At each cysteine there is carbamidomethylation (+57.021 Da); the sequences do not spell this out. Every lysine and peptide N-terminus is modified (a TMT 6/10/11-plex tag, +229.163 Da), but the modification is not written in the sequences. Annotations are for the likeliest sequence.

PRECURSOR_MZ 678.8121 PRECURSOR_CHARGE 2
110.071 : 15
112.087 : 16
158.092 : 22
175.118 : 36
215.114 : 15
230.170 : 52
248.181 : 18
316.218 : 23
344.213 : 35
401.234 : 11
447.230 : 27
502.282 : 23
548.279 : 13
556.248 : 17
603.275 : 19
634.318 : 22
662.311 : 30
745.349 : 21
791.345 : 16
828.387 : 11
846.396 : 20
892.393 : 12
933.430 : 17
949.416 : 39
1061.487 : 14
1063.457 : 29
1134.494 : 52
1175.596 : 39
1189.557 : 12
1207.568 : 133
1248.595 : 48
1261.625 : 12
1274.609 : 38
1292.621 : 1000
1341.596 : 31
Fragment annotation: 112.087 (immonium R-NH3); 158.092 (y1-NH3); 175.118 (y1); 215.114 (y2-NH3); 230.170 (cleaved tag); 316.218 (a1); 344.213 (b1); 401.234 (b2); 447.230 (y4); 502.282 (b3); 548.279 (y5); 634.318 (a4); 662.311 (b4); 745.349 (b5-CH4SO); 791.345 (b5-H2O); 846.396 (b6-CH4SO); 892.393 (b6-H2O); 933.430 (b7-CH4SO); 949.416 (y9-CH4SO); 1061.487 (b8-CH4SO)
Candidates, best first: {"NGTCM(+15.99)TSQGR": "90%"}
PTMs: oxidation on M5 | Elemental formula: C48[13C]4H90N17[15N]O20S2 | Theoretical neutral mass: 1355.6125 Da | Matched intensity: 24% | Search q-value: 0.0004 | Taxon: Staphylococcus aureus | Precursor neutral mass: 1355.610 Da

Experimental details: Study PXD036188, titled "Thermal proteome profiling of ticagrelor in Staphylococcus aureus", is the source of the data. Taxonomy: Staphylococcus aureus. Sample details: tmt mix: ticagrelor doses and temperatures (2D thermal proteome profiling). Proteolytic enzyme: trypsin. Mass spectrometer used: Q Exactive.